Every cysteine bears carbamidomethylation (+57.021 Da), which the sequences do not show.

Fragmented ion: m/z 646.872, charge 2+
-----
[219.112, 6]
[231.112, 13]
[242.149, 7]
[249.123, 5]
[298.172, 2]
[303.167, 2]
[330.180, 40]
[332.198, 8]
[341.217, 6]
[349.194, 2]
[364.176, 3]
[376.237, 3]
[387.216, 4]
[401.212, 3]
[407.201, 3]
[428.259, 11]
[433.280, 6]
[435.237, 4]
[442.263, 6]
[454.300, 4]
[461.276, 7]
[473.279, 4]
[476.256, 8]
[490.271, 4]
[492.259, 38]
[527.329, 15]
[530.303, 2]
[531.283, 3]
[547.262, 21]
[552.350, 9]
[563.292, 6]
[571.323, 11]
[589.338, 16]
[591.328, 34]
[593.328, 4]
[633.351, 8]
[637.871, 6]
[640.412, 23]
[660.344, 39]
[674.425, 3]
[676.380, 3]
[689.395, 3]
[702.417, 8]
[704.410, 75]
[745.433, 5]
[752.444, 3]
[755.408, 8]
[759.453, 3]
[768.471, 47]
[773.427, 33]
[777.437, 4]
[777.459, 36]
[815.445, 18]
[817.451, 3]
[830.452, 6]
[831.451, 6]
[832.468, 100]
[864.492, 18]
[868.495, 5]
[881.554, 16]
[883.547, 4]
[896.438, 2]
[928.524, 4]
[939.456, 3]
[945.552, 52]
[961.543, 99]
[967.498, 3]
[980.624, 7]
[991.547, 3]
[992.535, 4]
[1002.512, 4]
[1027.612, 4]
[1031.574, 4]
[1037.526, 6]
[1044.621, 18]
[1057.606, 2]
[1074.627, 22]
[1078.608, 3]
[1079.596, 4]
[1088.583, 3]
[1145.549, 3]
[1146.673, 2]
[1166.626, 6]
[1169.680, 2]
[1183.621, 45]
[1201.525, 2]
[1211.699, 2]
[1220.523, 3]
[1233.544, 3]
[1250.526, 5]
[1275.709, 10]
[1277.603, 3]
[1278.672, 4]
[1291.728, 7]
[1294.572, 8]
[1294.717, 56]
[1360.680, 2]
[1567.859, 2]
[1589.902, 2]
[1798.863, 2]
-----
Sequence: FTVIQLVGM(ox)LR
Posterior probability: 99%
Modifications: oxidation on M9
Formula: C59H101N15O15S
Calculated monoisotopic mass: 1291.7322 Da
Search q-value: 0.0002
Precursor neutral mass: 1291.729 Da
Order taken from the database: F1-T2, M9-R11
Annotation: b2-H2O = 231.112, b2 = 249.123, b3-H2O = 330.180, int. VIQ = 341.217, y4-CH4SO = 428.259, a4 = 433.280, y3 = 435.237, int. TVIQ = 442.263, int. VIQL = 454.300, b4 = 461.276, y8²⁺ = 473.279, y4 = 492.259, y5-CH4SO = 527.329, b5-H2O = 571.323, b5 = 589.338, y5 = 591.328, precursor-H2O²⁺ = 637.871, y6-CH4SO = 640.412, a6 = 674.425, b6 = 702.417, y6 = 704.410, y7-CH4SO = 768.471, y7-NH3 = 815.445, y7 = 832.468, y8-CH4SO = 881.554, y8-NH3 = 928.524, y8 = 945.552, y9-CH4SO = 980.624, y9 = 1044.621

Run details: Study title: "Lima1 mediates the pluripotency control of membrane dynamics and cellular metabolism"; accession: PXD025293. The analysed material came from Mus musculus. Sample details: treatment: proximity-dependent biotinylation of Lima1 interactors; extract: anti-biotin antibody enrichment of biotinylated peptides. Digestion of the proteins employed trypsin. Acquisition was done on timsTOF Pro. The peak lists were processed by MaxQuant, which moves fragments of known charge to their 1+ m/z.